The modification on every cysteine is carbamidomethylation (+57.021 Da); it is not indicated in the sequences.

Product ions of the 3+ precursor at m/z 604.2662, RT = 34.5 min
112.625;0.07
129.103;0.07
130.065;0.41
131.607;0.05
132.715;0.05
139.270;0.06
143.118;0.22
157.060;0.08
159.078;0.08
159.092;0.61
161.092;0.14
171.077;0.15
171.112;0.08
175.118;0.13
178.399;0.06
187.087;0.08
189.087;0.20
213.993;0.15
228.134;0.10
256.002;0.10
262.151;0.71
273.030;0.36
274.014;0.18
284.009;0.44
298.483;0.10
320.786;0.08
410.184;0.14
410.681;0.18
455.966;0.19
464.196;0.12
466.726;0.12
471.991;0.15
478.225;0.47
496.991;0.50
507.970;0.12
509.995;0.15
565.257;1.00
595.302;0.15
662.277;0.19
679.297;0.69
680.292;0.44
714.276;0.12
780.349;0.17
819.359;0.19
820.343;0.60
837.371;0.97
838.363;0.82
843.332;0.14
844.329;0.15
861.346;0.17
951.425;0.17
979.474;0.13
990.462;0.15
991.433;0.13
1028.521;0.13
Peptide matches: {"TSEN(deam)QGWGLGTNSSESR": "low, 60%", "TSENQ(deam)GWGLGTNSSESR": "low, 40%"}
Positional isomers that this scan does not fully resolve.
Assignments under the best match:
143.12,internal-GL-CO
159.08,internal-GT
159.09,immonium W
161.09,a2
171.08,b2-H2O
171.11,internal-GL
175.12,y1
189.09,b2
228.13,internal-GLG
262.15,y2
410.18,y8-H2O^2+
466.73,y9-H2O^2+
478.23,y4
565.26,y5
662.28,y6-NH3
679.30,y6
780.35,y7
819.36,y8-H2O
820.34,y8-NH3
837.37,y8
843.33,b8-H2O
861.35,b8

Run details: The sample originates from Homo sapiens. Digest: trypsin. Peptides were fragmented with HCD.